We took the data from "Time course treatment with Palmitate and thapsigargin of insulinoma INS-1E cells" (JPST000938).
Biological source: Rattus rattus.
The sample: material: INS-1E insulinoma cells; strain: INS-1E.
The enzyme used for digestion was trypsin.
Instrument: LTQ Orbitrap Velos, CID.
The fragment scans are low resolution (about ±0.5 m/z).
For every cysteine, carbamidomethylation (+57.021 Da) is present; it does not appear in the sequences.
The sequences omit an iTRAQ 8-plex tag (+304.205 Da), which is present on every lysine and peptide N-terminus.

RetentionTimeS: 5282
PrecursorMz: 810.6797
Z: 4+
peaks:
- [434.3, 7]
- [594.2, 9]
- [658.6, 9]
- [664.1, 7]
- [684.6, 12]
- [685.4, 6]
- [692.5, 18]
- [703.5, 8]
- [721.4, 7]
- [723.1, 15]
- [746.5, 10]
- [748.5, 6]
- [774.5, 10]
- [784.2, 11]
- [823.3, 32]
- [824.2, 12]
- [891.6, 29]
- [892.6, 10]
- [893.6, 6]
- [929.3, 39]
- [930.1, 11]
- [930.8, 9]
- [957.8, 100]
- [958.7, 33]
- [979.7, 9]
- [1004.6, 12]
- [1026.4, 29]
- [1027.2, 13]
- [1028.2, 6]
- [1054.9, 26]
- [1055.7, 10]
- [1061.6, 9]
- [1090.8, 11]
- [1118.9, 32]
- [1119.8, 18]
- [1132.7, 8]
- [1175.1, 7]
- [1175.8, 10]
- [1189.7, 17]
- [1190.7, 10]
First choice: EEGTAVLGAGHGPDAEEEFLRQLAGLLR
P(correct): 0.99
Modifications: only the fixed ones
Elemental formula: C134[13C]7H227N40[15N]O46
Monoisotopic mass: 3238.6889 Da
Share of listed intensity explained: 74%
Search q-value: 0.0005
Protein: Family with sequence similarity 98, member C (Fam98c, F1LQ27)
Protein positions: 52-79
Observed mass: 3238.690 Da
Peak annotations:
b1 434.3
y10^2 594.2
y11^2 658.6
b11^2 664.1
y18^3 684.6
b12^2 692.5
y19^3 or b4-H2O 703.5
b4 721.4
y12^2 723.1
b5-H2O 774.5
y22^3 784.2
y14^2 823.3
b6 891.6
b6 13C 892.6
y16^2 929.3
y17^2 957.8
b7 1004.6
y18^2 1026.4
y19^2 1054.9
b8 1061.6
y21^2 1118.9
b9 1132.7
y22^2 1175.1
b10 1189.7
b10 13C 1190.7